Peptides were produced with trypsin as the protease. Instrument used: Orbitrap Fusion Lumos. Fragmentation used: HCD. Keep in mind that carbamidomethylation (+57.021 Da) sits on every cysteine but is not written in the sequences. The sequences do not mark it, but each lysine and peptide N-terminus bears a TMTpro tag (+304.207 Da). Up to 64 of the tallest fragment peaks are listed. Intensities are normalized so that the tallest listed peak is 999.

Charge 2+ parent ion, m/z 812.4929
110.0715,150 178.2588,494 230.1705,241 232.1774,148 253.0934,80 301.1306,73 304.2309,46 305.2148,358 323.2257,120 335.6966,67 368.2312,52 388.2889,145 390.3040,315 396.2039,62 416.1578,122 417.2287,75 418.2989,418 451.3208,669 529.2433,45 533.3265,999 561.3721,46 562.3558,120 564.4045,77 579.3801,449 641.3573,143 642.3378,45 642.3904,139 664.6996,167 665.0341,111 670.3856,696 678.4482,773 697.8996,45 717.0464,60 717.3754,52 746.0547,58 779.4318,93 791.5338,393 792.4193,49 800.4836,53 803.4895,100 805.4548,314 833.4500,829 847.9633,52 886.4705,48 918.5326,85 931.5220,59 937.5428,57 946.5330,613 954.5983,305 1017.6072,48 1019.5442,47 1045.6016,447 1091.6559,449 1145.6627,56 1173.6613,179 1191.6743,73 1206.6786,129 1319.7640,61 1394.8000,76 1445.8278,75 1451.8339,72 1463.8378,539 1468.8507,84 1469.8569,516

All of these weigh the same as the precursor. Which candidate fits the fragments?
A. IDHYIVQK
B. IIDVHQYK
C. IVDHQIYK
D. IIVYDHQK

Chosen: A (IDHYIVQK). Matched b and y fragment ions: 15 for A, 4 for B, 4 for C and 6 for D.

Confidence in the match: 0.99
Matched peaks: 451.32 is y1 +K, 579.38 is y2 +Q, 678.45 is y3 +V, 791.53 is y4 +I, 954.60 is y5 +Y, 1091.66 is y6 +H, 1206.68 is y7 +D, 418.30 is b1 +I, 533.33 is b2 +D, 670.39 is b3 +H, 833.45 is b4 +Y, 417.23 is b4^2, 946.53 is b5 +I, 1045.60 is b6 +V, 1173.66 is b7 +Q, 561.37 is y2-H2O, 562.36 is y2-NH3, 390.30 is a1, 642.39 is a3, 805.45 is a4, 918.53 is a5, 1017.61 is a6, 1145.66 is a7, 803.49 is p-H2O^2, 253.09 is internal DH, 301.13 is internal HY, 416.16 is internal DHY, 529.24 is internal DHYI, 110.07 is imm(H), 305.21 is intact tag